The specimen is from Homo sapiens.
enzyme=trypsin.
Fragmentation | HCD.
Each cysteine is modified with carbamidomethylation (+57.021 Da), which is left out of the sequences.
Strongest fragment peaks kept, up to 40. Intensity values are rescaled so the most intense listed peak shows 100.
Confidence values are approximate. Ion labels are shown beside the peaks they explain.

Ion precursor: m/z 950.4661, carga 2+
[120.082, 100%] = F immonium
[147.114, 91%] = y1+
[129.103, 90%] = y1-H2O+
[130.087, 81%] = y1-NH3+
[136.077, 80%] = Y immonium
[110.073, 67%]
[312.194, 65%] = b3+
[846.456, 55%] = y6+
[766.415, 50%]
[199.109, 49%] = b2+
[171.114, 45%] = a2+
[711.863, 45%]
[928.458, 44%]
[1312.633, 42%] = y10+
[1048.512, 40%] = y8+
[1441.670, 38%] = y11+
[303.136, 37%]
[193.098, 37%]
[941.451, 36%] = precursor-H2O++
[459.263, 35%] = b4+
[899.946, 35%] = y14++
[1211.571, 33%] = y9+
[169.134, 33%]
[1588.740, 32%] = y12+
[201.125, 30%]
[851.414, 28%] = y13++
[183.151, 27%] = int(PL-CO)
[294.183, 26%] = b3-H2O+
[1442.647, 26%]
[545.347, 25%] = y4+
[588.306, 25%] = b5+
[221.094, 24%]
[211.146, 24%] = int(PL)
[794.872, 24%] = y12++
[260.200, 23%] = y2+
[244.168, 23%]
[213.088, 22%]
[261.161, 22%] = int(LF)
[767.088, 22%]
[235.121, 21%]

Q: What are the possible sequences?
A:
  TPLFETYSDWDREIK (very strong)

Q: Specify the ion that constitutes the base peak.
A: Assignment for m/z 120.082: F immonium, i.e. the immonium ion of phenylalanine.